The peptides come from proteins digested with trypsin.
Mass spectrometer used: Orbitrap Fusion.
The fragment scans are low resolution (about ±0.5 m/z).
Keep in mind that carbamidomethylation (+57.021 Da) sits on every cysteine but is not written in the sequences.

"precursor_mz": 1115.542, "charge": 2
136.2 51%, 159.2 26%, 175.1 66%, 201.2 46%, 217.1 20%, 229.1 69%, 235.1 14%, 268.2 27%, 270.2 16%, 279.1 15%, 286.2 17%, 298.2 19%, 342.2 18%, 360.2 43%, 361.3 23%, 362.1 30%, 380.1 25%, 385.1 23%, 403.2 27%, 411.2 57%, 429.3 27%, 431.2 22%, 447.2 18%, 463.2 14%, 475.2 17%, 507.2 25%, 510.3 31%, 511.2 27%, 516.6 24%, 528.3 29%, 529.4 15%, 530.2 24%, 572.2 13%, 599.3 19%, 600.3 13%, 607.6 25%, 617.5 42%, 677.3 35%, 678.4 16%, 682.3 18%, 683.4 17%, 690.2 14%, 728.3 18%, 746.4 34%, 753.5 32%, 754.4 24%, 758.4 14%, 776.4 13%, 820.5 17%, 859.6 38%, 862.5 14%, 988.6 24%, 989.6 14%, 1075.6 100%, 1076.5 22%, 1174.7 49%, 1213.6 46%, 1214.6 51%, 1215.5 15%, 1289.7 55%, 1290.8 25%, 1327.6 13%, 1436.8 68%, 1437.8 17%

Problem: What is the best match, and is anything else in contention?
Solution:
1. VEYDTSVFDVSEIETLIDR (99%)

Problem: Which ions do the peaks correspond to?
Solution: {"1075.6": "y9", "229.1": "b2", "1436.8": "y12", "175.1": "y1", "1289.7": "y11", "136.2": "immonium Y", "1174.7": "y10", "201.2": "a2", "617.5": "y5", "859.6": "y7", "677.3": "b6-H2O", "746.4": "y6", "403.2": "y3", "1290.8": "y11 isotope", "507.2": "b4", "988.6": "y8", "385.1": "y3-H2O", "1076.5": "y9 isotope", "599.3": "y5-H2O", "1437.8": "y12 isotope", "678.4": "b6-H2O isotope", "989.6": "y8 isotope", "862.5": "y15 2+", "776.4": "b7-H2O"}

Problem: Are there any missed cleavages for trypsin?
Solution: Count: 0.

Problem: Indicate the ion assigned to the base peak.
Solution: The peak at m/z 1075.6 is y9: the last 9 residues (SEIETLIDR), charge 1+.